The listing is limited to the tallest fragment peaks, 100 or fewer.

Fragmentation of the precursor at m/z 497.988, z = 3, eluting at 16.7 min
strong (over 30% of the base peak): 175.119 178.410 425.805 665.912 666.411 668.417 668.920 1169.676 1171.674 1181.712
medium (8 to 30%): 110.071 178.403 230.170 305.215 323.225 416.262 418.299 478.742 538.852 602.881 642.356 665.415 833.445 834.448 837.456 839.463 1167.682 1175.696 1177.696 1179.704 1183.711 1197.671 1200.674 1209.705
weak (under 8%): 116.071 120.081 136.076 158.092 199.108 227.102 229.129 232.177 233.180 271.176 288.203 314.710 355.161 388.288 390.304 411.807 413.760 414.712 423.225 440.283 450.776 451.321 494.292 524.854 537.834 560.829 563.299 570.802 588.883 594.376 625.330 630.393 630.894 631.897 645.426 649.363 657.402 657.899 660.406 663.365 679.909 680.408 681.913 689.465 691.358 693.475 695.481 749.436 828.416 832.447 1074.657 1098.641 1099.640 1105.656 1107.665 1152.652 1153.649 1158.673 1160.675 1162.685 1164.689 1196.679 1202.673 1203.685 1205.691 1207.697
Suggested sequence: [+304.2071]-LK[+304.2071]PEQIR 95%
PTMs: a TMTpro tag on the N-terminus and a TMTpro tag on K2
Molecular formula: C55[13C]14H120N14[15N]4O17
Calculated mass: 1490.9430 Da
Matched intensity: 17%
Backbone bonds with an ion: 5 of 6
From protein: Protein Wiz (WIZ, O95785)
Residues: 1176-1182
Species: Homo sapiens
Precursor neutral mass: 1490.942 Da
Order not shown by the fragments: P3-E4
Fragment annotation:
158.092 y1-17
175.119 y1
271.176 y2-17
288.203 y2
305.215 intact tag
390.304 a1
416.262 y3
418.299 b1
425.805 b2^2+
537.834 y6^2+
538.852 b4^2+
602.881 b5^2+
625.330 y5-17
642.356 y5
1074.657 y6

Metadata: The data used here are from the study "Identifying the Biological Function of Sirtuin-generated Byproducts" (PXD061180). This sample is of Homo sapiens origin. The sample: strain: HCT116; material: cell lysate; extract: soluble fraction after 48-58 °C heat gradient; multiplexed treatments: water control, O-acetyl-ADP-ribose, ADP-ribose, nicotinamide, NAD, AMP (1 mM each). Proteolysis was carried out with trypsin. Fragmentation: HCD; instrument: Orbitrap Fusion Lumos.